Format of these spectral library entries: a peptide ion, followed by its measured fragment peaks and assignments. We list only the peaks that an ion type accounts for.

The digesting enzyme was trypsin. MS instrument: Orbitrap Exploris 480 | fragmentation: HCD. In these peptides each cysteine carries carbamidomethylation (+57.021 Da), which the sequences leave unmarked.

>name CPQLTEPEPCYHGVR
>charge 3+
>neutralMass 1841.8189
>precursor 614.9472
888.413,1000 [y7] / 444.710,899 [y7++] / 729.325,409 [b6] / 557.758,383 [y9++] / 386.149,275 [b3] / 1114.509,262 [y9] / 227.102,248 [internal-EP] / 711.314,226 [b6-H2O] / 631.330,211 [y5] / 791.361,197 [y6] /
468.268,178 [y4] / 136.076,174 [Imm-Y] / 101.071,164 [Imm-Q] / 199.107,162 [internal-EP-CO] / 613.272,148 [y10-H2O++] / 331.208,147 [y3] / 258.090,144 [b2] / 175.119,139 [y1] / 102.055,129 [Imm-E] / 499.232,129 [b4] /
226.119,122 [internal-PQ] / 369.122,113 [b3-NH3] / 133.043,112 [a1] / 500.229,109 [y8-H2O++] / 230.094,101 [a2] / 955.416,95 [b8] / 1017.453,81 [y8] / 582.268,78 [b5-H2O] / 110.071,76 [Imm-H]
Estimated confidence: very strong, 98%